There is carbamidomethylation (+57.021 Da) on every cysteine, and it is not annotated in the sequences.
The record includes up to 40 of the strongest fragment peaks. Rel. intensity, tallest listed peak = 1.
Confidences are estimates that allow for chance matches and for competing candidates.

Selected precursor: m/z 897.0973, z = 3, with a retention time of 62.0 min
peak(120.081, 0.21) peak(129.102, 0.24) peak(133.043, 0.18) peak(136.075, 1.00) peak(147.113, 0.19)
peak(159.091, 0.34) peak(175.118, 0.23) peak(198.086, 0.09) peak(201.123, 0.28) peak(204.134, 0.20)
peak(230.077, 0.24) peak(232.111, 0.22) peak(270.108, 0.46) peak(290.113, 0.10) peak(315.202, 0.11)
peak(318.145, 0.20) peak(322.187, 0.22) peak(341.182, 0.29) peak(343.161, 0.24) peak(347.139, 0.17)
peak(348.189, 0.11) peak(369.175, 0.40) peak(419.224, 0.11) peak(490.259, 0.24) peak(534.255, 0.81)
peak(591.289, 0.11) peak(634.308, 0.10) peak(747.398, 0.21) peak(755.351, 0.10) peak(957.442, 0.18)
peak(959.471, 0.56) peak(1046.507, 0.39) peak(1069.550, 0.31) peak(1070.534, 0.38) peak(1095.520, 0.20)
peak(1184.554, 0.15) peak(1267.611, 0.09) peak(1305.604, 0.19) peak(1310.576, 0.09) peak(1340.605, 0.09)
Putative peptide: NDLVGHTGYLNTVCVSPDGSLAASGGK [99%]
Theoretical neutral mass: 2688.2813 Da | Error: -4.2 ppm | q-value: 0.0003 | Protein: Uncharacterized protein (PHATRDRAFT_28694, B7G365) | Location: 193-219 | Observed mass: 2688.270 Da | Residues the ladder does not order: N1-D2, V4-T7, G8-Y9, T12-V13, C14-V15, P17-D18, G19-L21, S24-G25
Assigned peaks:
peak(120.081, 0.21)[?] peak(129.102, 0.24)[y1-H2O] peak(133.043, 0.18)[imm. C(cam)] peak(136.075, 1.00)[imm. Y] peak(147.113, 0.19)[y1]
peak(159.091, 0.34)[?] peak(175.118, 0.23)[?] peak(198.086, 0.09)[?] peak(201.123, 0.28)[int. TV] peak(204.134, 0.20)[y2]
peak(230.077, 0.24)[b2] peak(232.111, 0.22)[?] peak(270.108, 0.46)[int. PDG] peak(290.113, 0.10)[?] peak(315.202, 0.11)[?]
peak(318.145, 0.20)[?] peak(322.187, 0.22)[?] peak(341.182, 0.29)[?] peak(343.161, 0.24)[b3] peak(347.139, 0.17)[int. CVS]
peak(348.189, 0.11)[y4] peak(369.175, 0.40)[b7²⁺] peak(419.224, 0.11)[y5] peak(490.259, 0.24)[y6] peak(534.255, 0.81)[?]
peak(591.289, 0.11)[?] peak(634.308, 0.10)[b12-H2O²⁺] peak(747.398, 0.21)[y9] peak(755.351, 0.10)[?] peak(957.442, 0.18)[b9]
peak(959.471, 0.56)[y11] peak(1046.507, 0.39)[y12] peak(1069.550, 0.31)[?] peak(1070.534, 0.38)[b10] peak(1095.520, 0.20)[?]
peak(1184.554, 0.15)[b11] peak(1267.611, 0.09)[b12-H2O] peak(1305.604, 0.19)[y14] peak(1310.576, 0.09)[?] peak(1340.605, 0.09)[?]

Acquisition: The sample is from Phaeodactylum tricornutum. The sample: strain: Pt1 CCMP2561; material: cells; time: 7 days. The protein sample was treated with trypsin for digestion. Fragmentation was carried out by HCD, with Q Exactive HF as the instrument.